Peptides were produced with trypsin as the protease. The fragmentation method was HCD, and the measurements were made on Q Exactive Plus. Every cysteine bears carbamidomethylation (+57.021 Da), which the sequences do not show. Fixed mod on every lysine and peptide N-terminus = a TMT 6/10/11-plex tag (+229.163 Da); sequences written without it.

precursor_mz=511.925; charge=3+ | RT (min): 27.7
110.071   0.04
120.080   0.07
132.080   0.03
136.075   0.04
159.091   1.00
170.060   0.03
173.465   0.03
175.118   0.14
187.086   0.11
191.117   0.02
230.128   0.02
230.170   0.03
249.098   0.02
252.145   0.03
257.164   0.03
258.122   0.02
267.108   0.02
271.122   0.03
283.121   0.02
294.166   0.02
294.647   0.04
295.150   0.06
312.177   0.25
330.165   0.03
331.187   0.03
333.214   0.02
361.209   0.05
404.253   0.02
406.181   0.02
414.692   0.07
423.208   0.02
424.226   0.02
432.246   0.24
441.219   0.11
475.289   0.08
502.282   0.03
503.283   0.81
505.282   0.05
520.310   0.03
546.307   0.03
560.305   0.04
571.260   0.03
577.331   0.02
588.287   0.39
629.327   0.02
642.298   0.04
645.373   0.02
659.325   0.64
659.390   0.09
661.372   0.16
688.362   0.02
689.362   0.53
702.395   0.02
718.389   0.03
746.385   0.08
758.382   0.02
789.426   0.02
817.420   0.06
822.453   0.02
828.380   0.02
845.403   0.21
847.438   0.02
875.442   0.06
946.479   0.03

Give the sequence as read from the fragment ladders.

The uncharged mass of the precursor at m/z 511.925 (3+) is 1532.753 Da.

y series read C-terminus first; origin at water plus a proton (19.018):
y1 175.118: +156.100 = R
y2 312.177: +137.059 = H
y3 441.219: +129.042 = E
y4 588.287: +147.068 = F
y5 659.325: +71.038 = A
y6 845.403: +186.078 = W
From the last y ion to the intact peptide (MH+): 688.36 = residues left unassigned

b series from the N-terminal end, starting value H+ (1.007):
b1 361.209: +360.202 = M with the terminal +229.16
b2 432.246: +71.037 = A
b3 503.283: +71.037 = A
b4 689.362: +186.079 = W
b5 875.442: +186.080 = W
b6 946.479: +71.037 = A

matched_peptide = MAAWWAFEHR; calculated_mass = 1532.755 Da.

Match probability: 0.99
Annotation:
- y1, 175.118
- y2, 312.177
- y3, 441.219
- y4, 588.287
- y4++, 294.647
- y5, 659.325
- y5++, 330.165
- y6, 845.403
- y6++, 423.208
- b1, 361.209
- b2, 432.246
- b3, 503.283
- b4, 689.362
- b5, 875.442
- b6, 946.479
- y2-H2O, 294.166
- y2-NH3, 295.150
- y4-NH3, 571.260
- y5-NH3, 642.298
- y6-NH3, 828.380
- y6-NH3++, 414.692
- a1, 333.214
- a2, 404.253
- a3, 475.289
- int AW-CO, 230.128
- int EH-H2O, 249.098
- int AW, 258.122
- int EH, 267.108
- H immonium, 110.071
- F immonium, 120.080
- W immonium, 159.091
- cleaved tag, 230.170